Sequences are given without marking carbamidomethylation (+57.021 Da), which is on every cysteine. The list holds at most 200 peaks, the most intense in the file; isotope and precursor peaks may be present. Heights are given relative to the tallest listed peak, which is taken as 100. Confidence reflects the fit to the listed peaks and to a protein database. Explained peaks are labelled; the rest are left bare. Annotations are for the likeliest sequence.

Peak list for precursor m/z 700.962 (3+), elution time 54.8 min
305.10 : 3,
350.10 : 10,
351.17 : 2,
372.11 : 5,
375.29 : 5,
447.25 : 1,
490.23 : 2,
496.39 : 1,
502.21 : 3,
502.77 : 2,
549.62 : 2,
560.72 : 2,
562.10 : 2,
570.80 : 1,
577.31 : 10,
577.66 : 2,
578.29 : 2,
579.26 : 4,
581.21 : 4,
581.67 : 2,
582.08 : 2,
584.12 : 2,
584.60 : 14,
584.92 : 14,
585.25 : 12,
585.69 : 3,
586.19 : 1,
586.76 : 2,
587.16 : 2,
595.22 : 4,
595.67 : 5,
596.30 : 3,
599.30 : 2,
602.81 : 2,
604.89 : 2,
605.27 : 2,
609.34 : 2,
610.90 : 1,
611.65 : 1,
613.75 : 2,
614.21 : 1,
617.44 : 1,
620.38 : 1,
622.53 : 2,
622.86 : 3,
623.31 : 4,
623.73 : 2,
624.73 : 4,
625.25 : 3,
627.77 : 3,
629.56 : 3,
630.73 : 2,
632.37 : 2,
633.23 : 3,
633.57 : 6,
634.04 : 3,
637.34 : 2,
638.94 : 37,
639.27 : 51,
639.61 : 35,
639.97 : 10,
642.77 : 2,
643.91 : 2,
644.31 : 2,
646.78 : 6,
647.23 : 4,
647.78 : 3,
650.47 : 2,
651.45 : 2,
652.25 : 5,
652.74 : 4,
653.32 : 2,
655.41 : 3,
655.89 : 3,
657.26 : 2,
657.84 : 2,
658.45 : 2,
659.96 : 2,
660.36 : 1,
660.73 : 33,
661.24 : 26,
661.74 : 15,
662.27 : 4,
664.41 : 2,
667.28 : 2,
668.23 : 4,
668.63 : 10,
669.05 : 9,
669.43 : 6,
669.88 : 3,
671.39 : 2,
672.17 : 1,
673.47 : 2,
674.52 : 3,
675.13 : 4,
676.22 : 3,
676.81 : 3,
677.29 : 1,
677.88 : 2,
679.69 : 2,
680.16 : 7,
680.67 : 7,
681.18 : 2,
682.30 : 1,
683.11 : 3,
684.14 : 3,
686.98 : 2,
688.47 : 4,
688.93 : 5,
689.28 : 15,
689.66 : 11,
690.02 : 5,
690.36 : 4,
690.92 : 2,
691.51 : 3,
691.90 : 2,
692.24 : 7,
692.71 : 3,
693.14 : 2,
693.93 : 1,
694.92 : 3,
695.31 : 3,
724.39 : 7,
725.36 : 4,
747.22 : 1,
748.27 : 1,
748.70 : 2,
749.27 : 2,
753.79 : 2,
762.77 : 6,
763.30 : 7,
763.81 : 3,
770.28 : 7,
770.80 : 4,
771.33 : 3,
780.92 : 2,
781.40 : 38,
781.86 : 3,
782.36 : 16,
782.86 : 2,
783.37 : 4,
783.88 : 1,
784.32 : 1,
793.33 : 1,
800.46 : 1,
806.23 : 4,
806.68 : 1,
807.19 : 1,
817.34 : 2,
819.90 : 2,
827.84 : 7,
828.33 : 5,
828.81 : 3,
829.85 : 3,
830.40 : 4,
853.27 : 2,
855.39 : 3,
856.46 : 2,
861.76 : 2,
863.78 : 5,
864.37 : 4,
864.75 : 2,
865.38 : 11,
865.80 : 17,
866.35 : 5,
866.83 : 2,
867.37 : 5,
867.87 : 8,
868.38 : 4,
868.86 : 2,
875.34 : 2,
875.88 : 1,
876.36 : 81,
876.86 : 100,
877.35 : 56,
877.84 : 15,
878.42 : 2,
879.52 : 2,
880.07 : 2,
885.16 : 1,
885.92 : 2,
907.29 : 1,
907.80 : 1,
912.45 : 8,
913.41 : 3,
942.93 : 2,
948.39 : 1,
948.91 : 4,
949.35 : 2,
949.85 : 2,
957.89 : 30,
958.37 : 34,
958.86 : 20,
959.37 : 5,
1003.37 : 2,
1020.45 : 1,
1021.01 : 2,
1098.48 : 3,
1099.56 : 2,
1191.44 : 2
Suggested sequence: unknown
Neutral mass: 2099.864 Da

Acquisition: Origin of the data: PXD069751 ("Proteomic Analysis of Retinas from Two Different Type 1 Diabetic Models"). organism=Mus musculus. Conditions of this sample: material: retina. The protease used was trypsin. The measurements used Orbitrap Eclipse as the mass spectrometer and CID for fragmentation. Low-resolution MS/MS; allow 0.5 m/z on fragment masses.